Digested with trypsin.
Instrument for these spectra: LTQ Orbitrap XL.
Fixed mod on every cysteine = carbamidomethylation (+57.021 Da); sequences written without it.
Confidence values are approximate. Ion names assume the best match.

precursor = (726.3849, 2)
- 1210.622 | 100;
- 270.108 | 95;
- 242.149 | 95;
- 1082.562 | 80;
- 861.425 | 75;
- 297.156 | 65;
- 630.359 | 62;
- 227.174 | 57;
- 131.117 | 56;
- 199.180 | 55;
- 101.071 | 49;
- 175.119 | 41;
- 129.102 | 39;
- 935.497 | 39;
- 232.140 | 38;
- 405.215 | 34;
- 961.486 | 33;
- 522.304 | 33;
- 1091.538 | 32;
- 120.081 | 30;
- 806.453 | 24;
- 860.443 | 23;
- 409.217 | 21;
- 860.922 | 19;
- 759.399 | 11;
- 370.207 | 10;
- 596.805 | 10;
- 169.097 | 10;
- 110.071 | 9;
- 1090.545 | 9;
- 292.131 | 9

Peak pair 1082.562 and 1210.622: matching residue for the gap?
The match is glutamine (Q): gap 128.060, residue mass 128.059.

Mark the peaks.
1210.62: y10
242.15: b2
1082.56: y9
101.07: immonium Q
175.12: y1
935.50: y8
522.30: y4
120.08: immonium F
806.45: y7
409.22: y3
370.21: b3
596.81: y10-H2O++

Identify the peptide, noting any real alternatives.
LQQFENAVLAYR
Certainty: 99%

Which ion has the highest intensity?
The peak at m/z 1210.622 is assigned to y10, which represents the last 10 residues (QFENAVLAYR), charge 1+.

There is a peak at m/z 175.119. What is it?
Identity of m/z 175.119: y1 - the last residue (R), charge 1+.

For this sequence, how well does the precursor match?
Calc. m/z 726.3857, error -1.1 ppm.

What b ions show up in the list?
b2 and b3.